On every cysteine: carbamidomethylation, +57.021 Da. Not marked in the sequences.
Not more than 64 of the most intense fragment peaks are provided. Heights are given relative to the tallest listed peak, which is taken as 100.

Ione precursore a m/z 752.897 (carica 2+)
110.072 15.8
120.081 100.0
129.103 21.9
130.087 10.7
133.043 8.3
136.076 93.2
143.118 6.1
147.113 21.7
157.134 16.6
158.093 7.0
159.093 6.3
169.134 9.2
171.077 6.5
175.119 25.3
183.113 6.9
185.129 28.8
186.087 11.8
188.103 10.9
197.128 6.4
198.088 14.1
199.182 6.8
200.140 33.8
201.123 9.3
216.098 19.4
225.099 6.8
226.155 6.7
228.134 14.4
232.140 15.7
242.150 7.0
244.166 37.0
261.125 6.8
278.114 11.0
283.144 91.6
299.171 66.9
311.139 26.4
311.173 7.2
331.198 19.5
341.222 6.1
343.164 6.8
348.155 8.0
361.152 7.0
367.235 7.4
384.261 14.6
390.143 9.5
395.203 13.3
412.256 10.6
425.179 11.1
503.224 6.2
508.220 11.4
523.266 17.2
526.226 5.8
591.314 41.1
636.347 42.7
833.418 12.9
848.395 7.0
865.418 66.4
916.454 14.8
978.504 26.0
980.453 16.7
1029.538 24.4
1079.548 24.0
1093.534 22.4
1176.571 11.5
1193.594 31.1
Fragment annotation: 136.076 immonium Y, 299.171 b3, 591.314 y5, 244.166 y2, 185.129 b2, 1029.538 y9-CH4SO, 1093.534 y9, 129.103 y1-H2O, 147.113 y1, 331.198 y3, 980.453 y8, 157.134 a2, 916.454 y8-CH4SO, 384.261 a4, 833.418 y7, 130.087 y1-NH3, 412.256 b4, 390.143 internal M[Oxidation]NQ, 348.155 internal PYS, 226.155 y2-H2O, 503.224 internal NQPY
Interpretation: LANILM[Oxidation]NQPYSPK - 99%
Modifications: oxidation on M6
Elemental formula: C67H109N17O20S
Organism: Caenorhabditis elegans
Measured neutral mass: 1503.779 Da
Further peaks fit a co-eluting peptide: FYNTINDIQYGR, charge 2, m/z 752.37; its peaks: 175.119 y1, 232.140 y2, 311.139 b2, 395.203 y3, 425.179 b3, 523.266 y4, 526.226 b4, 636.347 y5, 865.418 y7, 978.504 y8, 1079.548 y9, 1193.594 y10

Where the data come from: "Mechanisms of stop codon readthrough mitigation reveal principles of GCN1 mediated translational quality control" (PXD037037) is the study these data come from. The study's record names Caenorhabditis elegans and Homo sapiens. For digestion, trypsin was used. MS/MS on Q Exactive HF, fragmentation by HCD.